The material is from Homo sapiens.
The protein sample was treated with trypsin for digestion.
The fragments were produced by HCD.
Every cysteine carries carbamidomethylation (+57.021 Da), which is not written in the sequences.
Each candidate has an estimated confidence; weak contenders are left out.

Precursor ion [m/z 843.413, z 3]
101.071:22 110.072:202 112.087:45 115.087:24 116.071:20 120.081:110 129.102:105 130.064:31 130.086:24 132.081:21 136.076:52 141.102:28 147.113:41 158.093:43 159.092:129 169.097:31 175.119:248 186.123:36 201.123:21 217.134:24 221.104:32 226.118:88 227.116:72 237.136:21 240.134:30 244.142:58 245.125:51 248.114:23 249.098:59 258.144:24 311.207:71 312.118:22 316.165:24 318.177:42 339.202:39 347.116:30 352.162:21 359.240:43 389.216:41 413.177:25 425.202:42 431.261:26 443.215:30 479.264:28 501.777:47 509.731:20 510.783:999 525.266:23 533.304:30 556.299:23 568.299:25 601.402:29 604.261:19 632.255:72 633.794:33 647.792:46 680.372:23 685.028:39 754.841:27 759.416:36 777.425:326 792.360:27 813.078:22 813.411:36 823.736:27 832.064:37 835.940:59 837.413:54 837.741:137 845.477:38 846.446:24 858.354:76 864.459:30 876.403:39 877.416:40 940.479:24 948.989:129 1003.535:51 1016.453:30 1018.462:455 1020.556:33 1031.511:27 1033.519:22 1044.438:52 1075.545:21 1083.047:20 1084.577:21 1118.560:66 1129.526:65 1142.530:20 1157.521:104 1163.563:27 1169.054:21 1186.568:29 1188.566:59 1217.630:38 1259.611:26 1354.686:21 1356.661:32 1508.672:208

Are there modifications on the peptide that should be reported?
No.

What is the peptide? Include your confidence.
WCERPEWIHVDSRPFASLSR - confident, 99%

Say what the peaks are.
110.07 -> immonium H; 112.09 -> immonium R-NH3; 120.08 -> immonium F; 158.09 -> y1-NH3; 159.09 -> immonium W; 175.12 -> y1; 201.12 -> int SL; 237.14 -> int HV; 244.14 -> y2-H2O; 245.13 -> y2-NH3; 316.17 -> int PFA; 347.12 -> b2; 352.16 -> int HVD; 389.22 -> y7(2+); 501.78 -> y9-H2O(2+); 510.78 -> y9(2+); 533.30 -> y5; 568.30 -> y10(2+); 604.26 -> a4; 632.26 -> b4; 647.79 -> b9(2+); 680.37 -> y6; 685.03 -> y17(3+); 754.84 -> b11(2+); 759.42 -> y7-H2O; 777.43 -> y7; 835.94 -> y14(2+); 837.41 -> prec-H2O(3+); 837.74 -> prec-NH3(3+); 858.35 -> b6; 876.40 -> b13(2+); 940.48 -> y16-NH3(2+); 948.99 -> y16(2+); 1003.54 -> y9-NH3; 1020.56 -> y9; 1044.44 -> b7; 1083.05 -> y18-NH3(2+); 1118.56 -> y10-NH3; 1129.53 -> a8; 1157.52 -> b8; 1169.05 -> b19-NH3(2+); 1217.63 -> y11-NH3; 1354.69 -> y12-NH3; 1508.67 -> b11